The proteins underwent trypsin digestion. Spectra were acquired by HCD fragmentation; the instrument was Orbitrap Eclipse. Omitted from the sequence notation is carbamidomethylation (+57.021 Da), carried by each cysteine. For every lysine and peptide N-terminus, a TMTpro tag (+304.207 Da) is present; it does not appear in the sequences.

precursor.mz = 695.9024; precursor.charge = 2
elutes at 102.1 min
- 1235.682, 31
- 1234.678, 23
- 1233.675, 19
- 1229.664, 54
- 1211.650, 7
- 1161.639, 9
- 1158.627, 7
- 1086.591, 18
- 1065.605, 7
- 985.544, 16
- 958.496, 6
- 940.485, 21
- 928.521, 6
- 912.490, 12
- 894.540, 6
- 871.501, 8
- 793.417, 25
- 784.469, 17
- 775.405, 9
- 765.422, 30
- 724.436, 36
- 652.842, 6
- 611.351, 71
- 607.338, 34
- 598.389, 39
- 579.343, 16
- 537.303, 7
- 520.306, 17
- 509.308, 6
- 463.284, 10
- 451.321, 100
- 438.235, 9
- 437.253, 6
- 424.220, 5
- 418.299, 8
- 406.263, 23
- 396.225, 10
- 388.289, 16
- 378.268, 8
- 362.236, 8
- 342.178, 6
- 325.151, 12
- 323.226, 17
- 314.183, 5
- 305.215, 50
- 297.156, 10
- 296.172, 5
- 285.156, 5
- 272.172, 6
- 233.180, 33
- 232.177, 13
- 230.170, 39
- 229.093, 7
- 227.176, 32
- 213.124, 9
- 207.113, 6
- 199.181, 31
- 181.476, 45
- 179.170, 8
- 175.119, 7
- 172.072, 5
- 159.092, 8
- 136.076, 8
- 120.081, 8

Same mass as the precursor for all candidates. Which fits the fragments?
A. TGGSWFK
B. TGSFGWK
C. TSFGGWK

Choose A, TGGSWFK. Per candidate, the matched b and y ions number 12 for A, 6 for B and 4 for C.

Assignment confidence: 99%
Ions assigned: immonium F at 120.081; immonium W at 159.092; cleaved tag at 305.215; a1 at 378.268; b1 at 406.263; y1 at 451.321; b2 at 463.284; b3 at 520.306; a4 at 579.343; y2 at 598.389; b4 at 607.338; a5 at 765.422; b5-H2O at 775.405; y3 at 784.469; b5 at 793.417; y4 at 871.501; a6 at 912.490; y5 at 928.521; b6 at 940.485; y6 at 985.544